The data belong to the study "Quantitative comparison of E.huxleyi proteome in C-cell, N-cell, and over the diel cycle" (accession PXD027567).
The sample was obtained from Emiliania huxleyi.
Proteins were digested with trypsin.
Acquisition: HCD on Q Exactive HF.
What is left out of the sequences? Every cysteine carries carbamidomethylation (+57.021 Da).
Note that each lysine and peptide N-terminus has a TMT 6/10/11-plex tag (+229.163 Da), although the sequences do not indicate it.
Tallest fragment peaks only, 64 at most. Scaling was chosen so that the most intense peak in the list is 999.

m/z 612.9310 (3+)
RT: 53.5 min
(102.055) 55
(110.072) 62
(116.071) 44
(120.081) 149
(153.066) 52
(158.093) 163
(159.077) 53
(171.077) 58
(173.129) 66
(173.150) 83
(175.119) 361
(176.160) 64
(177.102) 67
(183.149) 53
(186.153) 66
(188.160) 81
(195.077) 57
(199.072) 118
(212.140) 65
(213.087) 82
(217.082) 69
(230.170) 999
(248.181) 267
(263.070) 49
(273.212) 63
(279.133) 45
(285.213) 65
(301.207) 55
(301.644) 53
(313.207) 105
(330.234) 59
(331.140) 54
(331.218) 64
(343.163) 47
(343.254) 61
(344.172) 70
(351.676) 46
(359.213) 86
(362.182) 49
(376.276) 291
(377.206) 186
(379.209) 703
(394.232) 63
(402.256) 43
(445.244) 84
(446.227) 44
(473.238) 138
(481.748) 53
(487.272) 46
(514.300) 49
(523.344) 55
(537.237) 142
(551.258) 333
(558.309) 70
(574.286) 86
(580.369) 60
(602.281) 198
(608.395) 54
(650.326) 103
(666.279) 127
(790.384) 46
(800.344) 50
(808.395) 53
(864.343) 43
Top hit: M(+15.99)CEM(+15.99)DTGTVGDGFR (99%)
PTMs: oxidation on M1 and oxidation on M4; Chemical formula: C70[13C]4H118N19[15N]O28S3; Precursor mass error: +1.1 ppm; Matched intensity: 53%; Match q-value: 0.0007; Species: Emiliania huxleyi
Ion assignments: 175.119 (y1+), 379.209 (y3+), 551.258 (y5+), 650.326 (y6+), 808.395 (y8+), 377.206 (b1+), 537.237 (b2+), 666.279 (b3+), 158.093 (y1-NH3+), 362.182 (y3-NH3+), 790.384 (y8-H2O+), 473.238 (b2-CH4SO+), 602.281 (b3-CH4SO+), 864.343 (b5-CH4SO+), 102.055 (imm. E), 120.081 (imm. F), 230.170 (cleaved tag)